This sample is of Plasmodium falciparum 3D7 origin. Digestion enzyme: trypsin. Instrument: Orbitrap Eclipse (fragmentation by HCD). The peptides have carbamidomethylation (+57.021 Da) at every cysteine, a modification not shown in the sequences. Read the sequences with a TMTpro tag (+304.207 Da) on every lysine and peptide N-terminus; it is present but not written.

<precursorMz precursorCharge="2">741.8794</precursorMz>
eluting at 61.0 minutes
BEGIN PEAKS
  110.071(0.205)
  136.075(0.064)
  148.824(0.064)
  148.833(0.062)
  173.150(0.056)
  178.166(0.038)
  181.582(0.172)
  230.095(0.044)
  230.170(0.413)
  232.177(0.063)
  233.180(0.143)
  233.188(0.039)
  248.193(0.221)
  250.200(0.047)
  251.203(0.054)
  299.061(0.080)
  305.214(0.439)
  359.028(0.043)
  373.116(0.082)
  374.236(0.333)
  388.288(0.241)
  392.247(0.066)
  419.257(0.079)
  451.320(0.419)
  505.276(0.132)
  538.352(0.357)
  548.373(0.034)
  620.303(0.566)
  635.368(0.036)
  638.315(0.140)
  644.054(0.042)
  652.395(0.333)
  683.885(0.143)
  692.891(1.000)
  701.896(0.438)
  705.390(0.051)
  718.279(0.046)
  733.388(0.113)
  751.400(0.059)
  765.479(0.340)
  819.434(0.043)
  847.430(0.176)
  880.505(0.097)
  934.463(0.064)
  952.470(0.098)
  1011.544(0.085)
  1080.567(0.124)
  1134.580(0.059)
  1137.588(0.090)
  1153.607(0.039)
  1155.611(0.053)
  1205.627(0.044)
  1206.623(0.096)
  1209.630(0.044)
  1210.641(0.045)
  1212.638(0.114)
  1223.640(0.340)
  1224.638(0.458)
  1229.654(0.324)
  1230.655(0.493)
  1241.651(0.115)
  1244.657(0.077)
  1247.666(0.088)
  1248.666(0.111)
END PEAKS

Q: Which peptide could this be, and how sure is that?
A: S(ph)MDINSK
Reliability: very high, 99%

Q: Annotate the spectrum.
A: 305.214 -> whole tag; 374.236 -> y4-H2O²⁺; 451.320 -> y1; 505.276 -> b2-H3PO4; 538.352 -> y2; 620.303 -> b3-H3PO4; 635.368 -> y3-NH3; 652.395 -> y3; 692.891 -> parent-H3PO4²⁺; 718.279 -> b3; 733.388 -> b4-H3PO4; 765.479 -> y4; 847.430 -> b5-H3PO4; 880.505 -> y5; 934.463 -> b6-H3PO4; 1011.544 -> y6